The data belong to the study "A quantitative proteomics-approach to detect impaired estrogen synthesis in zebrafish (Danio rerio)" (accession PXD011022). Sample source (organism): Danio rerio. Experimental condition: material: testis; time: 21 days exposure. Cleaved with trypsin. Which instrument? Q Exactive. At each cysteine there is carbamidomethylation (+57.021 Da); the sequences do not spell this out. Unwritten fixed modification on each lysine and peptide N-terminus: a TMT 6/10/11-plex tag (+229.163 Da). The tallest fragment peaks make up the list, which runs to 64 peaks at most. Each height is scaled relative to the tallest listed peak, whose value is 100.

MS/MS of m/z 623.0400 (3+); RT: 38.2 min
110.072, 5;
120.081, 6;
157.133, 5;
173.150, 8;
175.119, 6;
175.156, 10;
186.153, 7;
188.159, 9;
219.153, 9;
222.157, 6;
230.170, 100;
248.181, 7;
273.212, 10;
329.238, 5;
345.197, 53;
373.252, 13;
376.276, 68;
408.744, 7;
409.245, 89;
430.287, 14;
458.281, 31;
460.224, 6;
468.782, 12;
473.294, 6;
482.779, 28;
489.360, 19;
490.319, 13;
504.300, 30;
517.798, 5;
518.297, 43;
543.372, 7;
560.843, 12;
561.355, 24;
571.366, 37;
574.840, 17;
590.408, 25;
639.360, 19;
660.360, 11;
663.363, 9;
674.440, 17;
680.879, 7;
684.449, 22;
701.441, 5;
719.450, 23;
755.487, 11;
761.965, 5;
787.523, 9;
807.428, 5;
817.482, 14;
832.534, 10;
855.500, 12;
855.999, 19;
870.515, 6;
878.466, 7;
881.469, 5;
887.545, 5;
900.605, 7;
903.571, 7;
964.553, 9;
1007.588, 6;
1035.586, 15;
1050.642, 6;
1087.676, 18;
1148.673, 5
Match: DKDFAIETIK (almost certain)
Cleavages seen: 8 of 9
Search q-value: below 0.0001
Protein: inorganic diphosphatase (ppa1b, Q568N9)
Order not fixed by the main ion series: K2-D3
Assignments: 120.081 immonium F | 230.170 tag ion | 345.197 b1 | 376.276 y1 | 409.245 b3++ | 473.294 int KD | 482.779 b4++ | 489.360 y2 | 518.297 b5++ | 574.840 b6++ | 590.408 y3 | 639.360 b7++ | 680.879 b8-H2O++ | 684.449 b2-H2O | 701.441 y4-H2O | 719.450 y4 | 761.965 y9++ | 817.482 b3 | 832.534 y5 | 903.571 y6 | 964.553 b4 | 1007.588 a5 | 1035.586 b5 | 1050.642 y7 | 1148.673 b6